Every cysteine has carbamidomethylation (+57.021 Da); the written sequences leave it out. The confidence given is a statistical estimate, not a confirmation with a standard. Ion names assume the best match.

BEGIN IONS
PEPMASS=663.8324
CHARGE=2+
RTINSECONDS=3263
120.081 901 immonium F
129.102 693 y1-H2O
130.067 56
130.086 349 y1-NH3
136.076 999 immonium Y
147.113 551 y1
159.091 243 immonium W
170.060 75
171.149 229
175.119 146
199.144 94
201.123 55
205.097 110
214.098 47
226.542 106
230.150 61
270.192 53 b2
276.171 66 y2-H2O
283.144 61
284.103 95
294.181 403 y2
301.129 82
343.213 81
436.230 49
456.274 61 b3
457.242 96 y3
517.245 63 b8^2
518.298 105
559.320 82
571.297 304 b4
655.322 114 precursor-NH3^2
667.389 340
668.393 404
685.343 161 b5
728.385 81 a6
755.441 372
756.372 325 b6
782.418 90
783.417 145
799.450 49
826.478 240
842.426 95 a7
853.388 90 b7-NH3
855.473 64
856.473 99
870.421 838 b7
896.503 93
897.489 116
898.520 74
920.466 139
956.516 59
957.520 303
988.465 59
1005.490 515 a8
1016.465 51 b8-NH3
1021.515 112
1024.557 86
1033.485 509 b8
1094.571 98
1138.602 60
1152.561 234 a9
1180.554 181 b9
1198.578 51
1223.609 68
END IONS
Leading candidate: RLWDNANYFK (high)
Elemental formula: C62H87N17O16; Theoretical neutral mass: 1325.6517 Da; Error: -1.1 ppm; Backbone bonds with an ion: 8 of 9; Source protein: 8-amino-7-ketopelargonate synthase (Ferpe_1636, H9UDV1); Protein positions: 299-308; Precursor neutral mass: 1325.650 Da

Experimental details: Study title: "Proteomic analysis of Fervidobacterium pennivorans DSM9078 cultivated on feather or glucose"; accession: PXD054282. The sample under study is from Fervidobacterium pennivorans DSM 9078. For digestion, trypsin was used. Mass spectrometer: Orbitrap Exploris 480.